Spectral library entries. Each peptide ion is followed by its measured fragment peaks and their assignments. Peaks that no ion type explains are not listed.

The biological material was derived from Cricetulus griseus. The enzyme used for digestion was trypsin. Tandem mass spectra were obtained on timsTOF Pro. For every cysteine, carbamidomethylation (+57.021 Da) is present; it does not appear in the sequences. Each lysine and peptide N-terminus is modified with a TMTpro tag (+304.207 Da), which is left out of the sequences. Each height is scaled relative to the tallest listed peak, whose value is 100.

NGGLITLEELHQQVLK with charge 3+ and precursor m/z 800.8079
110.073	45	imm(H)
451.319	6	y(1)+
533.304	3	b(3)+
564.401	17	y(2)+
646.382	10	b(4)+
663.472	16	y(3)+
741.420	11	b(11)++
759.468	14	b(5)+
774.509	4	y(4)-NH3+
791.529	17	y(4)+
842.505	7	b(6)-H2O+
860.517	15	b(6)+
869.477	9	b(13)++
902.566	4	y(5)-NH3+
919.014	5	b(14)++
919.587	15	y(5)+
955.580	6	b(7)-H2O+
1056.644	12	y(6)+
1102.642	5	b(8)+
1609.882	18	b(12)+
2400.411	100	prec+
How sure: confident, 99%